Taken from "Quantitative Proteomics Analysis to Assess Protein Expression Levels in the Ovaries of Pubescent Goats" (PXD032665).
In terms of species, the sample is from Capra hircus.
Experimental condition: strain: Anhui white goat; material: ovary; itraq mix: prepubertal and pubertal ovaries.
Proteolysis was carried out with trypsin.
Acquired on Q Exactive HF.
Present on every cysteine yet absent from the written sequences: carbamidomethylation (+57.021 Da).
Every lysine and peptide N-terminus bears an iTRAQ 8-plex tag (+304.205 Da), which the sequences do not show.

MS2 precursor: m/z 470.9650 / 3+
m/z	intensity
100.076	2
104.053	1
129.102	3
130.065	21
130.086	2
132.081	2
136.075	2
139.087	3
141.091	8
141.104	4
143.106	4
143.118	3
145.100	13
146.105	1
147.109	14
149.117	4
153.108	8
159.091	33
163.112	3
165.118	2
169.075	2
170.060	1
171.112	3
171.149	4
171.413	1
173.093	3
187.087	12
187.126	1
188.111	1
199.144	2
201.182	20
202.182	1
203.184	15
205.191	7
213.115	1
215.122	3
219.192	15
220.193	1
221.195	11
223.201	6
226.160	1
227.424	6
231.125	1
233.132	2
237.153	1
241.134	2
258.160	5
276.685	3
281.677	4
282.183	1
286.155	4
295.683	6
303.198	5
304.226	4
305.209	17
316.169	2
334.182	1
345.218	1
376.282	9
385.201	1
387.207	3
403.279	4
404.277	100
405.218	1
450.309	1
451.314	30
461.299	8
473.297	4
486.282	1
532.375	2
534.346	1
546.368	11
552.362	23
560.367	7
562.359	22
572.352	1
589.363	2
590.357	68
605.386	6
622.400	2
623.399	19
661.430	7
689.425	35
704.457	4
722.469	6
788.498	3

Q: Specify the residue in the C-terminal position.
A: Lysine (K)

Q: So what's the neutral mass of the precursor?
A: Result 1409.873 Da; calc: (m/z − 1.00728) × 3.

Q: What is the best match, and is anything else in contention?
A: VWVVATK [0.99]

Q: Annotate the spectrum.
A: {"y1": 451.314, "y1++": 226.160, "y2": 552.362, "y2++": 276.685, "y3": 623.399, "y4": 722.469, "b1": 404.277, "b2": 590.357, "b3": 689.425, "b4": 788.498, "y2-H2O": 534.346, "y3-H2O": 605.386, "y3-H2O++": 303.198, "y4-H2O": 704.457, "b2-H2O": 572.352, "a1": 376.282, "a2": 562.359, "a3": 661.430, "VA-CO internal": 143.118, "VA internal": 171.112, "VV-CO internal": 171.149, "AT internal": 173.093, "VV internal": 199.144, "WV-CO internal": 258.160, "WV internal": 286.155, "W immonium": 159.091, "cleaved tag": 305.209}